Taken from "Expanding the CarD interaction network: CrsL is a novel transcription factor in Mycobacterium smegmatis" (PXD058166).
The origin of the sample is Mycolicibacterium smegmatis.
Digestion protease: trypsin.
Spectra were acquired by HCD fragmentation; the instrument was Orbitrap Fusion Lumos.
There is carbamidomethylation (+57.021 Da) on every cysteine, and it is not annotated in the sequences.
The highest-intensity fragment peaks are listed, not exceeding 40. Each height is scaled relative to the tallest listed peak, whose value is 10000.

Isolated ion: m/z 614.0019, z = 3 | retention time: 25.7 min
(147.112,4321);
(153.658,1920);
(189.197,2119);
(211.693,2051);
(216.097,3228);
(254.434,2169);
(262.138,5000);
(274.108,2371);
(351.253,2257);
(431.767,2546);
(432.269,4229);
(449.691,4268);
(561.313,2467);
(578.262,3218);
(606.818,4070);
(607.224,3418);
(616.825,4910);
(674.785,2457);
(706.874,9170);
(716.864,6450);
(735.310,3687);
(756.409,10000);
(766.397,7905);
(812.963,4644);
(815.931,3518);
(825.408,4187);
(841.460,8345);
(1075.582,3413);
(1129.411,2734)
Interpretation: SAGLVTVHGDATKSDILR
Chance of being right: 90%
Modifications: none; Molecular formula: C78H134N24O27; Calculated mass: 1838.9850 Da; Precursor error: -0.6 ppm; Bond coverage: 5 of 17; Organism: Mycolicibacterium smegmatis; Observed mass: 1838.984 Da
Fragment ions:
606.818: y11²⁺
706.874: y13²⁺
756.409: y14²⁺
841.460: y16²⁺
561.313: y16³⁺
216.097: b3